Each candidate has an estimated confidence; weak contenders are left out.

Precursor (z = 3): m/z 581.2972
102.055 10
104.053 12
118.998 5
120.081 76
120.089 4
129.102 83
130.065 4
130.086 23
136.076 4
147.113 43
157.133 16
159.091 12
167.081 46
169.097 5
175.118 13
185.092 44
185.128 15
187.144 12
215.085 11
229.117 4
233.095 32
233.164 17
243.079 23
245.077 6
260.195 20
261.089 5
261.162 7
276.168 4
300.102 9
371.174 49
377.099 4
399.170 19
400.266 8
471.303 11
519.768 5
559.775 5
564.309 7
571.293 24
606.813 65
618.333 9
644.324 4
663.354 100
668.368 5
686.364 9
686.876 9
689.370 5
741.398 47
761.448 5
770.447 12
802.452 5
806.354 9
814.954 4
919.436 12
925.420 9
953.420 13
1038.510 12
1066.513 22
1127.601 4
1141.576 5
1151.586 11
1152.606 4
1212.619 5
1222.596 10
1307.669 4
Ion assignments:
147.113,y1
260.195,y2
668.368,y6
1141.576,y10
571.293,y10 2+
1212.619,y11
606.813,y11 2+
663.354,y12 2+
741.398,y14 2+
261.089,b2
129.102,y1-H2O
130.086,y1-NH3
243.079,b2-H2O
300.102,b3-H2O
399.170,b4-H2O
102.055,a1
233.095,a2
157.133,internal-IA-CO
185.128,internal-IA
104.053,immonium M
120.081,immonium F
Candidates, best first: {"EMGVIAAMRDGFGFIK": "probable"}
Modified residues: none
Bonds covered: 7 of 15
From protein: Cold shock domain-containing protein E1 (CSDE1, O75534)
Species: Homo sapiens
Measured neutral mass: 1740.870 Da
Order taken from the database: E1-M2, G3-V4, A7-D10, G11-F14

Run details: Source organism: Homo sapiens. Conditions of this sample: material: UPS1 protein standard spike-in; dose: 600 fmol UPS1; method: Q Exactive shotgun LC-MS/MS. Cleaved with trypsin. Peptides were fragmented with HCD.